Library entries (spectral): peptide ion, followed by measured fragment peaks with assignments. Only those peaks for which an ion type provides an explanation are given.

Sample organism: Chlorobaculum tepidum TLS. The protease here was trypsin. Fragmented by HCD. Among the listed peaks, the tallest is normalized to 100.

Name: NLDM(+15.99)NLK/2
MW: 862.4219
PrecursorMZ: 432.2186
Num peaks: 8
200.139 100 a2
228.134 12 b2
260.197 29 y2
374.241 15 y3
457.277 20 y4-CH4SO
521.276 27 y4
572.304 62 y5-CH4SO
636.302 60 y5
ID confidence: very high, 99%

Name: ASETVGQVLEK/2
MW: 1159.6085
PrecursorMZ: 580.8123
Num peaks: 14
258.145 18 y2-H2O
270.108 20 b3-H2O
276.155 15 y2
300.119 11 int(SET-H2O)
318.129 7 int(SET)
371.156 23 b4-H2O
389.167 9 b4
389.240 27 y3
398.239 7 int(GQVL)
488.308 16 y4
673.388 100 y6
772.456 48 y7
873.503 47 y8
1002.544 18 y9
ID confidence: very high, 99%